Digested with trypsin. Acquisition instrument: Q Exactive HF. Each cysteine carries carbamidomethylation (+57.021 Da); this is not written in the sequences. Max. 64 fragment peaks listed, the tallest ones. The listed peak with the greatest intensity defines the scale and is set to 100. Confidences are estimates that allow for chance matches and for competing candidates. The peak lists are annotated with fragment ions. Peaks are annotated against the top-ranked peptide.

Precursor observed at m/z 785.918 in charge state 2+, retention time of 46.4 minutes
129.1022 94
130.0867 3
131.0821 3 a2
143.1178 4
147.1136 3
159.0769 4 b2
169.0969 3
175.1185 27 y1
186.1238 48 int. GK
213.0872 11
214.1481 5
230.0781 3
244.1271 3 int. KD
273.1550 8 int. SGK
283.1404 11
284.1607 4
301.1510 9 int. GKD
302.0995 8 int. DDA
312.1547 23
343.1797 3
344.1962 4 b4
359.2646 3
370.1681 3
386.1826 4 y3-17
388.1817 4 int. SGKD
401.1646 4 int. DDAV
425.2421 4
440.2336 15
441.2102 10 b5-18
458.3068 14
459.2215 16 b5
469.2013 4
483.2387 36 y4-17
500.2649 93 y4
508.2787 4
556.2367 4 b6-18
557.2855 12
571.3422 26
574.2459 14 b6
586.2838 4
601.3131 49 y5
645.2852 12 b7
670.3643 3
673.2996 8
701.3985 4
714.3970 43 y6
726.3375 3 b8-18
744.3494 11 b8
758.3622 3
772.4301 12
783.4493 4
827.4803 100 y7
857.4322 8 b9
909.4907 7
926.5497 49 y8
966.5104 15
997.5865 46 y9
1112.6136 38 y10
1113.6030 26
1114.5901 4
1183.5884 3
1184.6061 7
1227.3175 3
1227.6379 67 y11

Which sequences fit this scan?
* ASGKDDAVLLTPPMR, probability 99%

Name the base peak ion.
Peak m/z 827.4803 -> y7: the last 7 residues (LLTPPMR), charge 1+.

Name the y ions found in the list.
y1, y4, y5, y6, y7, y8, y9, y10 and y11.

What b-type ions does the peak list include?
b2, b4, b5, b6, b7, b8 and b9.